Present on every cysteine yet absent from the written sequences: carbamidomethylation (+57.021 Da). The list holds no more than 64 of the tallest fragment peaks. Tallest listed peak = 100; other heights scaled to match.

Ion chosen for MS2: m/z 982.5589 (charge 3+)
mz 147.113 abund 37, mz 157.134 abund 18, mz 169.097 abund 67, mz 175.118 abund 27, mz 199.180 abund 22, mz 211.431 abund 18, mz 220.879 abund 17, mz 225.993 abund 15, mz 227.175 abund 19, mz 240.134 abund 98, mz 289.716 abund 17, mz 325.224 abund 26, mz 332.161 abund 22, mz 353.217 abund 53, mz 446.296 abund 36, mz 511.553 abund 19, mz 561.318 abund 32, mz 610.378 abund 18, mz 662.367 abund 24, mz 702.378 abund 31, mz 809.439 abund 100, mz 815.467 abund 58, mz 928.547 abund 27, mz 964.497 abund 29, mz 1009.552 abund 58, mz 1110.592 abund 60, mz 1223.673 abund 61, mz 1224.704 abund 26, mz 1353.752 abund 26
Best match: LAM[+15.9949]LSGILLGNGTLPAAILTSLFTDSLVK [90%]
Calculated monoisotopic mass: 2944.6559 Da
Share of listed intensity explained: 80%
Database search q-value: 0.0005
Measured neutral mass: 2944.655 Da
Residues the ladder does not order: L1-M3, L4-I7, G10-I18, S21-L22, S26-V28
Assignments: 147.113 [y1+], 157.134 [a2+], 169.097 [internal PA], 199.180 [internal IL-CO], 227.175 [internal IL], 240.134 [internal PAA], 332.161 [b3+], 353.217 [internal LPAA], 446.296 [y4+], 561.318 [y5+], 662.367 [y6+], 702.378 [b7+], 809.439 [y7+], 815.467 [b8+], 928.547 [b9+], 1009.552 [y9+], 1110.592 [y10+], 1223.673 [y11+], 1353.752 [b14-NH3+]

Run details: Sample: Cricetulus griseus. Sample conditions: strain: CHO cells; material: cells; extract: membrane fraction. Protein digestion was performed with trypsin. Instrument used: Q Exactive HF. The peak lists were processed by MaxQuant, which moves fragments of known charge to their 1+ m/z.